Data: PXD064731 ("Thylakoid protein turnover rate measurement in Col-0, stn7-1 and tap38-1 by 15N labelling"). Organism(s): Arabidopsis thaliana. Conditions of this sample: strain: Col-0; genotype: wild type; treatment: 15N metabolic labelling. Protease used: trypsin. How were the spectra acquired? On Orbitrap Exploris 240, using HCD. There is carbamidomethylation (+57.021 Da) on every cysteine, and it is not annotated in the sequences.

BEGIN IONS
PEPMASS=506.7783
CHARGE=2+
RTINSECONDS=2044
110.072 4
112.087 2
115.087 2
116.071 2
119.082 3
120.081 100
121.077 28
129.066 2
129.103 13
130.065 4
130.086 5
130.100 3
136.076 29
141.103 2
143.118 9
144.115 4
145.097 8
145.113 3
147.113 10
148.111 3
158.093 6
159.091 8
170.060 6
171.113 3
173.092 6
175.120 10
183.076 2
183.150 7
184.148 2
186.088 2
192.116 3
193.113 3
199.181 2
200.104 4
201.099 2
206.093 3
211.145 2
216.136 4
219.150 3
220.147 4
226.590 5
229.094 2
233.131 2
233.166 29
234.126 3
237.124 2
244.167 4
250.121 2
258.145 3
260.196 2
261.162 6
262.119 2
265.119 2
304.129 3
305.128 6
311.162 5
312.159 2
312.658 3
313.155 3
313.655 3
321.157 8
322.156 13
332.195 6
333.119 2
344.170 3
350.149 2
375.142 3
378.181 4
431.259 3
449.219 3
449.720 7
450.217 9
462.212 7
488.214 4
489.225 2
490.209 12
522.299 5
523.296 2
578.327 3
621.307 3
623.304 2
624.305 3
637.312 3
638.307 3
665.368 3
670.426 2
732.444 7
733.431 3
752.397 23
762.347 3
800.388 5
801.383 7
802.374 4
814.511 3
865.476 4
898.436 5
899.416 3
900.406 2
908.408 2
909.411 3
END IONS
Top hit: FLSSFVGQK (very strong, 99%)
PTMs: none; Molecular formula: C48H73N11O13; Share of listed intensity explained: 35%; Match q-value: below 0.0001; Observed mass: 1011.542 Da; Order not shown by the fragments: G7-Q8
Matched peaks:
- 120.081: immonium F
- 129.103: y(1)-H2O
- 130.086: y(1)-NH3
- 147.113: y(1)
- 216.136: y(4)++
- 233.166: a(2)
- 258.145: y(2)-NH3
- 261.162: b(2)
- 332.195: y(3)
- 431.259: y(4)
- 578.327: y(5)
- 665.368: y(6)
- 752.397: y(7)
- 865.476: y(8)